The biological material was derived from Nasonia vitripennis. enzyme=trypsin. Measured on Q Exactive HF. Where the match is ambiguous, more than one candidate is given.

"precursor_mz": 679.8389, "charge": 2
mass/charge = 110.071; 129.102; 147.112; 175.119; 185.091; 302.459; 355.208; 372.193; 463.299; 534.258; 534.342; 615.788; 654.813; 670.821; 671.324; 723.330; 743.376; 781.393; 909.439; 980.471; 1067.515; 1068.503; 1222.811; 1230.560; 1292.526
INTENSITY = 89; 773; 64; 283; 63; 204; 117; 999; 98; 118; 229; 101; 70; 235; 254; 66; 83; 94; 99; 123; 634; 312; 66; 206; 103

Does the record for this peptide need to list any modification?
No, there is none to report.

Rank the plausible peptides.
{"KYSAQFESKDR": "99%"}

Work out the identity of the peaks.
175.119 y1, 534.258 y9²⁺, 615.788 y10²⁺, 670.821 precursor-H2O²⁺, 671.324 precursor-NH3²⁺, 781.393 y6, 909.439 y7, 980.471 y8, 1067.515 y9, 1230.560 y10

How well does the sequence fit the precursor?
That is an error of +0.5 ppm, since the calculated m/z is 679.8386.

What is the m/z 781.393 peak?
What appears at m/z 781.393 is y6, namely the last 6 residues (FESKDR), charge 1+.